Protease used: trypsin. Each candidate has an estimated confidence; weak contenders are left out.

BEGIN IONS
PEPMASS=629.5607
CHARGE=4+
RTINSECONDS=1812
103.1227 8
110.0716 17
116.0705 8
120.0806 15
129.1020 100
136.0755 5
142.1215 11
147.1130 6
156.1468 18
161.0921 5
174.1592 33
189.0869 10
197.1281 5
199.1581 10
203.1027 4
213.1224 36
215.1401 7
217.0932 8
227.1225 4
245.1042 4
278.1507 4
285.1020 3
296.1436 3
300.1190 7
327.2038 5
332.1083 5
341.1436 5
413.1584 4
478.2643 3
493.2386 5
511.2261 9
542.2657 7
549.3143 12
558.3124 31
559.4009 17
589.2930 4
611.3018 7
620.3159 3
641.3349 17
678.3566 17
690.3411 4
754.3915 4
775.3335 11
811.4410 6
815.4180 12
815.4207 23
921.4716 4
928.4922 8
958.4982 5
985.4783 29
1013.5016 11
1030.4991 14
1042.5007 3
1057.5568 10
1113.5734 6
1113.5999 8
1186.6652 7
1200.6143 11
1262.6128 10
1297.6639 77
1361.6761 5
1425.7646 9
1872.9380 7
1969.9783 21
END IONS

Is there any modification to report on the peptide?
Negative.

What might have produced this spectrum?
ITSEDPNEGFKPSGGALHELNFR
P(correct): 0.99

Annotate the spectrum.
110.0716 = H immonium, 120.0806 = F immonium, 197.1281 = b2-H2O+, 215.1401 = b2+, 332.1083 = SED internal, 341.1436 = PNE internal, 549.3143 = y4+, 678.3566 = y5+, 815.4180 = y6+, 815.4207 = y15++, 928.4922 = y7+, 985.4783 = y18++, 1113.5734 = y10+, 1200.6143 = y11+, 1297.6639 = y12+, 1425.7646 = y13+, 1872.9380 = y17+, 1969.9783 = y18+

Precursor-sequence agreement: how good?
Calculation gives m/z 629.5608, hence an error of -0.1 ppm.

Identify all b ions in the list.
b2.